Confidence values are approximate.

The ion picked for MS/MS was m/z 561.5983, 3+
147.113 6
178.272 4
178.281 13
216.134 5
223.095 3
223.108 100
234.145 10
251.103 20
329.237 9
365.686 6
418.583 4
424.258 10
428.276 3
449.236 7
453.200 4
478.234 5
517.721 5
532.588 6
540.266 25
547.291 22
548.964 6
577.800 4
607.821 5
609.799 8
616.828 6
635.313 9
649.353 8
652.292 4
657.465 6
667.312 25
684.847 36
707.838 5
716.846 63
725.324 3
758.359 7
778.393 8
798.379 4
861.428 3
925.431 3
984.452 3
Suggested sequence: SYVDRHM(ox)ESLSQSK, probability 0.99
Monoisotopic mass: 1681.7730 Da; Precursor error: +0.1 ppm; Matched intensity: 79%; Bonds covered: 10 of 13; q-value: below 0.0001
Peaks accounted for:
223.108	a2
716.846	y12++
684.847	y12-CH4SO++
540.266	precursor-CH4SO+++
667.312	y11++
251.103	b2
234.145	y2
635.313	y11-CH4SO++
778.393	y7
609.799	y10++
649.353	y6
758.359	b6
449.236	y4
147.113	y1
532.588	y13+++
478.234	y12+++
707.838	y12-H2O++
517.721	b8++
216.134	y2-H2O
652.292	b11-H2O++
577.800	y10-CH4SO++
453.200	b7++
798.379	y13++
725.324	b12++
925.431	y8
861.428	y8-CH4SO

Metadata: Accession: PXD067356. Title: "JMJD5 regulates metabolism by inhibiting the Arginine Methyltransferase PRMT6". The study's record names Homo sapiens and Mus musculus. Sample details: genotype: JMJD5 wild type. Digested with trypsin. Fragmentation was carried out by HCD, with Orbitrap Fusion Lumos as the instrument.